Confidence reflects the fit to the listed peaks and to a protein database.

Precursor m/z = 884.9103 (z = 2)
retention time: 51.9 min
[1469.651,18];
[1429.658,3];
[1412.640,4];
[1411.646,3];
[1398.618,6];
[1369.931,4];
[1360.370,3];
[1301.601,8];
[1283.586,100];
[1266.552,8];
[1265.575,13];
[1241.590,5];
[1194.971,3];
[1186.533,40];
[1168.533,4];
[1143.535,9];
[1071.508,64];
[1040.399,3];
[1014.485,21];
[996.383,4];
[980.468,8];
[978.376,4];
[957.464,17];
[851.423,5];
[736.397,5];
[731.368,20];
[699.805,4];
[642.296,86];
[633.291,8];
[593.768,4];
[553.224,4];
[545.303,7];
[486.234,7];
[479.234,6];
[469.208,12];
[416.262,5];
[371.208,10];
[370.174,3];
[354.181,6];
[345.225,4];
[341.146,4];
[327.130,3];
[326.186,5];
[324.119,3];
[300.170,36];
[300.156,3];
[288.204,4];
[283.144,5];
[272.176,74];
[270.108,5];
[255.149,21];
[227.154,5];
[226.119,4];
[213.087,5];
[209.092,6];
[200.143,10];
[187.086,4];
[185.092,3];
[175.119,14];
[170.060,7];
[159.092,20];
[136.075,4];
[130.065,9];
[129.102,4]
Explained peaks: 175.119 = y1; 288.204 = y2; 416.262 = y3; 545.303 = y4; 731.368 = y6; 957.464 = y8; 479.234 = y8(2+); 1014.485 = y9; 1071.508 = y10; 1186.533 = y11; 593.768 = y11(2+); 1283.586 = y12; 642.296 = y12(2+); 1398.618 = y13; 699.805 = y13(2+); 1469.651 = y14; 300.170 = b2; 371.208 = b3; 486.234 = b4; 1168.533 = y11-H2O; 1265.575 = y12-H2O; 1266.552 = y12-NH3; 633.291 = y12-H2O(2+); 272.176 = a2; 185.092 = int. DP-CO; 213.087 = int. DP; 270.108 = int. PN(+0.98)G; 300.156 = int. LAD; 327.130 = int. PN(+0.98)GG; 341.146 = int. GGPE; 553.224 = int. PN(+0.98)GGPE; 159.092 = immonium W
Sequence: WLADPN(+0.98)GGPEGEEQIR
Certainty: 99%
Modified residues: deamidation on N6
Molecular formula: C76H113N21O28
Error: -0.2 ppm
Share of listed intensity explained: 77%
From protein: Vinculin (VCL, P18206)
Residues whose order the peaks leave open: W1-L2, P9-E10, G11-E12

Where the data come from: Biological source: Homo sapiens. The sample: clinical group: histologically normal; time: adult; material: colon; extract: basic reversed-phase peptide fractionation; method: basic reversed-phase fractionation, LTQ Orbitrap Elite; fraction: 23. Fragmentation was carried out by HCD.